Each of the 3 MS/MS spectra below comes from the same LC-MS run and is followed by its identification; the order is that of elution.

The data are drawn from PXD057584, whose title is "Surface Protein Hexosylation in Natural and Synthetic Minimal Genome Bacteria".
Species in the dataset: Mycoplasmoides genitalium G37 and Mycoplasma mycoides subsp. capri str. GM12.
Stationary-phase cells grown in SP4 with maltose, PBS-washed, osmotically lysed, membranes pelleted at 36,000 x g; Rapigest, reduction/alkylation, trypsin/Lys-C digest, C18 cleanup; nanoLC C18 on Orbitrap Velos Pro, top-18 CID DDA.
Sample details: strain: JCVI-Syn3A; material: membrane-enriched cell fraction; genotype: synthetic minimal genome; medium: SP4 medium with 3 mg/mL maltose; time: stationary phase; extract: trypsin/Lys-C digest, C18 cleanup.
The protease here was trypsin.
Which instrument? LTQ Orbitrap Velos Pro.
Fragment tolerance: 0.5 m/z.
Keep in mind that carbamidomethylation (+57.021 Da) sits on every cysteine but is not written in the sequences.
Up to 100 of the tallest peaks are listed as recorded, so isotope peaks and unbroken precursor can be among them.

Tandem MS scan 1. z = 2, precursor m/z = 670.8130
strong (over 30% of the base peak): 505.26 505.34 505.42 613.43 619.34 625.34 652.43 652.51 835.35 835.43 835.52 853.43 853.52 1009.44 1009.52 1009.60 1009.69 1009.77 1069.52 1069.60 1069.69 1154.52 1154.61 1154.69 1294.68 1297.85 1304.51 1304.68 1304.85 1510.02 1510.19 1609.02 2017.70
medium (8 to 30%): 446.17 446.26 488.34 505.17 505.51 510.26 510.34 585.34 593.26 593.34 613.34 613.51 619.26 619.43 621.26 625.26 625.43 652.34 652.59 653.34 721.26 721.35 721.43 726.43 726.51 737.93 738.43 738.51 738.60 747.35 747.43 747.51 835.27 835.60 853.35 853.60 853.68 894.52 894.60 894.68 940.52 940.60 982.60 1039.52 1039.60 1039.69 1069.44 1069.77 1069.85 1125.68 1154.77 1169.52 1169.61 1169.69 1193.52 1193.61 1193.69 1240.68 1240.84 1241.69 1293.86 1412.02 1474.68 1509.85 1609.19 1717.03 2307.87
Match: VSDGEDLN(+0.98)SIYK, probability 90%
Modified residues: deamidation on N8; Share of listed intensity explained: 9%
Fragment assignments:
y4: 510.34
y5: 625.34
y6: 738.43
y7: 853.52
y8: 982.60
y9: 1039.60
y10: 1154.61
y11++: 621.26
b5: 488.34
y6-NH3: 721.35
b6-H2O: 585.34

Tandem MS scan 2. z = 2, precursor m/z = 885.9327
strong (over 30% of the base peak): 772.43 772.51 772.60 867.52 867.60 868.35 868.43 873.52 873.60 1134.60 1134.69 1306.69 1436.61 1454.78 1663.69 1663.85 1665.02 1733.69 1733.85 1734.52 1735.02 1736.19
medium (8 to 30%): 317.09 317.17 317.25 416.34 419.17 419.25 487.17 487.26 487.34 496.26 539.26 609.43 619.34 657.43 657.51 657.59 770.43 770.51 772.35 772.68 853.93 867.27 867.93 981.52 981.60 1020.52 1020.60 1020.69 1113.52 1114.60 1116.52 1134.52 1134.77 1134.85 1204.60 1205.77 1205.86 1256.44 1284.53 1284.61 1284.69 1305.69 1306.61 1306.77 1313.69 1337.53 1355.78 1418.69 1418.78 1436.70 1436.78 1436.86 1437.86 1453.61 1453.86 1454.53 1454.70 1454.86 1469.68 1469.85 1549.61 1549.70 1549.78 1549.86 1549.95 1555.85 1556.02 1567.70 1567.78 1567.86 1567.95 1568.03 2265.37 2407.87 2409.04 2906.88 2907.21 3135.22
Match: VDSYTANM(+15.99)TN(+0.98)GIAVIGK, probability 98%
Modified residues: oxidation on M8 and deamidation on N10; Share of listed intensity explained: 24%
Fragment assignments:
y3: 317.17
y4: 416.34
y5: 487.26
y7: 657.51
y8: 772.51
y9: 873.60
y10: 1020.52
y11: 1134.60
y12: 1205.77
y13: 1306.69
y14: 1469.68
b10: 1114.60
b12: 1284.61
b13: 1355.78
b14: 1454.78
b15: 1567.78
y11-H2O: 1116.52
b6-H2O: 619.34
b9-H2O: 981.52
b13-H2O: 1337.53
b14-H2O: 1436.61
b15-H2O: 1549.86
a6: 609.43

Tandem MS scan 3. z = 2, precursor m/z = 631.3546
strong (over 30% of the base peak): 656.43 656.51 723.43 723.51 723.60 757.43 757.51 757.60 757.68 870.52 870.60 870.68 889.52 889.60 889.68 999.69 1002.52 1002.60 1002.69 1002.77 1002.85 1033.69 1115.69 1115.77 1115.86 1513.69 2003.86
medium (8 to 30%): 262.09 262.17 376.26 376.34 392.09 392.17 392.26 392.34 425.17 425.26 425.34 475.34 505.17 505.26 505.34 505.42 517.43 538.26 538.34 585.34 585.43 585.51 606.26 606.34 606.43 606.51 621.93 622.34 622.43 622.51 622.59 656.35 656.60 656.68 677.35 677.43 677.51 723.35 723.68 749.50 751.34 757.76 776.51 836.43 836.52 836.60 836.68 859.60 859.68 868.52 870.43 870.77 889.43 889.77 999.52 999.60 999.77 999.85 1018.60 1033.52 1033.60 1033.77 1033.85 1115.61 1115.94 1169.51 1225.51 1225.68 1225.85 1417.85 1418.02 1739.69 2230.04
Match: DLYITAPLDIK, probability 90%
Modified residues: none; Share of listed intensity explained: 21%; Peptide ends: one end was not made by the enzyme
Fragment assignments:
y5: 585.43
y6: 656.51
y7: 757.60
y8: 870.60
y9: 1033.69
y9++: 517.43
b3: 392.26
b4: 505.34
b5: 606.43
b6: 677.43
b9: 1002.69
b10: 1115.77
a8: 859.60
parent-H2O++: 622.43